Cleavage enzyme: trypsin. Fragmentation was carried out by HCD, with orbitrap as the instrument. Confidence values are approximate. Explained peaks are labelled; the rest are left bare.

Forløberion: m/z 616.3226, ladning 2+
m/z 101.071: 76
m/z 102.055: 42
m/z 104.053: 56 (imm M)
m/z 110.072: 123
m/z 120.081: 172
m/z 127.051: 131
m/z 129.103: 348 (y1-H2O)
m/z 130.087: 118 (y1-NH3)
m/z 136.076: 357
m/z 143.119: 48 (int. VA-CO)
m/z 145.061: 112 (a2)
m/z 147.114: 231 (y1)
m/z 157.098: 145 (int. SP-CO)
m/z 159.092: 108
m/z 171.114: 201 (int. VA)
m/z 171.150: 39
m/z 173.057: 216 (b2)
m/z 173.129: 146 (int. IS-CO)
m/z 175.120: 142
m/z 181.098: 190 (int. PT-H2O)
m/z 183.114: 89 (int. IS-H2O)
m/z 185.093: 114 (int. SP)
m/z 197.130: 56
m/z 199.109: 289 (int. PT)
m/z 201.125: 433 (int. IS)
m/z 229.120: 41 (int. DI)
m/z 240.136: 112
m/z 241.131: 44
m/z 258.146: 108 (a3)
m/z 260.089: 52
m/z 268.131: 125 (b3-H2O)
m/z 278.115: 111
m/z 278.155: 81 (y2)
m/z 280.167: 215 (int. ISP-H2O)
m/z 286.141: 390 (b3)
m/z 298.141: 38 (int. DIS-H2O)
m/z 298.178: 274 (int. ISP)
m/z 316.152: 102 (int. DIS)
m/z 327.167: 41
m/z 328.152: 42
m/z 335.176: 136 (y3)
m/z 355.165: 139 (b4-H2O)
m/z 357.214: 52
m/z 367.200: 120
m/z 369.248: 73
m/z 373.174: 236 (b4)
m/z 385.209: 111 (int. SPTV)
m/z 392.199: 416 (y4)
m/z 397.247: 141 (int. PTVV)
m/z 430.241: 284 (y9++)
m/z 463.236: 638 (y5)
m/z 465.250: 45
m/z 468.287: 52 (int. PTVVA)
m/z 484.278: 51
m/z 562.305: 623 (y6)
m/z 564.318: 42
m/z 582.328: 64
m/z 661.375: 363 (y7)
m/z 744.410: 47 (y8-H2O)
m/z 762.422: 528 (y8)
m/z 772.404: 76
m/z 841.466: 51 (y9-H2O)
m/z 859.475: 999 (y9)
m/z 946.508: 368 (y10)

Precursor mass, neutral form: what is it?
1230.631 Da, obtained as 2 × (m/z − 1.00728).

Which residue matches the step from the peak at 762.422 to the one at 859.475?
Here the gap is 97.053, a match for proline (P) with its residue mass of 97.053.

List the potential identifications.
1. GDISPTVVAGGMK (very high)

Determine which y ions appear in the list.
y1, y2, y3, y4, y5, y6, y7, y8, y9 and y10.

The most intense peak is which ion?
m/z 859.475 is y9: the last 9 residues (PTVVAGGMK), charge 1+.